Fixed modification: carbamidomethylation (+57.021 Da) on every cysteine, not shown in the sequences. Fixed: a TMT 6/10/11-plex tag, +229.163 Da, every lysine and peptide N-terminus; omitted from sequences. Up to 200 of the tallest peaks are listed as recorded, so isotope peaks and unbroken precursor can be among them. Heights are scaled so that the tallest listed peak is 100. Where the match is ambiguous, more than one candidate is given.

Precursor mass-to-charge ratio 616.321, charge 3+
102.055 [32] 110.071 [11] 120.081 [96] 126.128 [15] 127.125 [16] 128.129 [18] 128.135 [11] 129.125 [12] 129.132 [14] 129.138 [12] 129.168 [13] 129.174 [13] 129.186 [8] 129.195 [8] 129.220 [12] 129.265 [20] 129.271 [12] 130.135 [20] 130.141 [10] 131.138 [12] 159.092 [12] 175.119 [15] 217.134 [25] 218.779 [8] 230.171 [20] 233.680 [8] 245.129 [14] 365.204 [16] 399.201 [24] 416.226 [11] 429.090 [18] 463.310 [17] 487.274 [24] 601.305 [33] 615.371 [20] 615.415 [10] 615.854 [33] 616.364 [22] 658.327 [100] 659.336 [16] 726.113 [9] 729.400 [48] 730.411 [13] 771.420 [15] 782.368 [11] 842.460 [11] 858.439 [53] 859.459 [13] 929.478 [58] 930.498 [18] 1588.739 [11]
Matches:
1) AADELEAFLGGGAPGSR	99%
Matched intensity: 61%
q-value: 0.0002
Protein: Rab-like protein 6 (Rabl6, A6JT87)
Protein positions: 705-721
Precursor neutral mass: 1845.941 Da
Assigned peaks:
- y1, 175.119
- y4, 416.226
- y7, 601.305
- y8, 658.327
- b3, 487.274
- b5, 729.400
- b6, 858.439
- b7, 929.478
- y4-NH3, 399.201
- Imm-E, 102.055
- Imm-F, 120.081
- cleaved tag, 230.171
- reporter ion, 126.128
- reporter ion, 127.125
- reporter ion, 128.129
- reporter ion, 128.135
- reporter ion, 129.125
- reporter ion, 129.132
- reporter ion, 129.138
- reporter ion, 130.135
- reporter ion, 130.141
- reporter ion, 131.138

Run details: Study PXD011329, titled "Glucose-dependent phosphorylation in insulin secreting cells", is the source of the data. Sampled organism(s): Rattus norvegicus. The sample: strain: INS-1E; material: cell lysate; medium: Krebs-Ringer bicarbonate HEPES buffer; multiplexed conditions: high glucose 16.7 mM and low glucose 2.5 mM at 5, 30 and 60 min. The protease used was trypsin. Acquisition was done on LTQ Orbitrap Elite.